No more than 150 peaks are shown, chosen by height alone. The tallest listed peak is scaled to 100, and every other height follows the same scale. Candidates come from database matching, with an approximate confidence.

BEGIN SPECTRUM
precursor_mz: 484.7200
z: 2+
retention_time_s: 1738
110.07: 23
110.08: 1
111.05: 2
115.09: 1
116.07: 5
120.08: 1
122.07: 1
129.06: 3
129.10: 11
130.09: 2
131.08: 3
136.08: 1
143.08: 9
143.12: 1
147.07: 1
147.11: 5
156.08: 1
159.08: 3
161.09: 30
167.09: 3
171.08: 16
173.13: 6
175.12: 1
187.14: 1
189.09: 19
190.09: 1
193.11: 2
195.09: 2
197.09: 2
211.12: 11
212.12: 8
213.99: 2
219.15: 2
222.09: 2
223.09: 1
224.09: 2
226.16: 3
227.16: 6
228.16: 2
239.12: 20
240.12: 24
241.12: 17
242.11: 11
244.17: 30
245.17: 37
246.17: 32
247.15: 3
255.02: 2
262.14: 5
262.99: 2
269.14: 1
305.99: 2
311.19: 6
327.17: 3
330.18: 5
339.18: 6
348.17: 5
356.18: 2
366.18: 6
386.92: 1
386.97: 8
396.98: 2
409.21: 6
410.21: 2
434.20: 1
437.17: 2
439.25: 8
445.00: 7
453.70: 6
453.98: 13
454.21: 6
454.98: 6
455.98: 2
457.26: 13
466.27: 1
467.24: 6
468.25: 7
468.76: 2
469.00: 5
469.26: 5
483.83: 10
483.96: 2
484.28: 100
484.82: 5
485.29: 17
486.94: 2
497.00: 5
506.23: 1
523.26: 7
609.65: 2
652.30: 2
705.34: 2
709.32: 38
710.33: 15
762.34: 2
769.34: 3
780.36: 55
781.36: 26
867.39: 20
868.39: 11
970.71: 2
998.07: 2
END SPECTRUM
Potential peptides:
* TSAGENFDK (near certain)
Calculated monoisotopic mass: 967.4247 Da
Mass error: +0.8 ppm
Explained intensity: 33%
Bond coverage: 8 of 8
Protein: Cytosol aminopeptidase (LAP3, P28838)
Location: 53-61
Species: Homo sapiens
Observed mass: 967.425 Da
Fragment assignments: 120.08 [immonium F] | 129.10 [y(1)-H2O] | 130.09 [y(1)-NH3] | 147.11 [y(1)] | 161.09 [a(2)] | 171.08 [b(2)-H2O] | 189.09 [b(2)] | 190.09 [b(2) iso1] | 242.11 [b(3)-H2O] | 262.14 [y(2)] | 409.21 [y(3)] | 434.20 [y(8)(2+)] | 506.23 [y(4)-NH3] | 523.26 [y(4)] | 652.30 [y(5)] | 709.32 [y(6)] | 710.33 [y(6) iso1] | 780.36 [y(7)] | 781.36 [y(7) iso1] | 867.39 [y(8)] | 868.39 [y(8) iso1]

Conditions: The biological source of the sample is Homo sapiens. Fragmentation mode: HCD.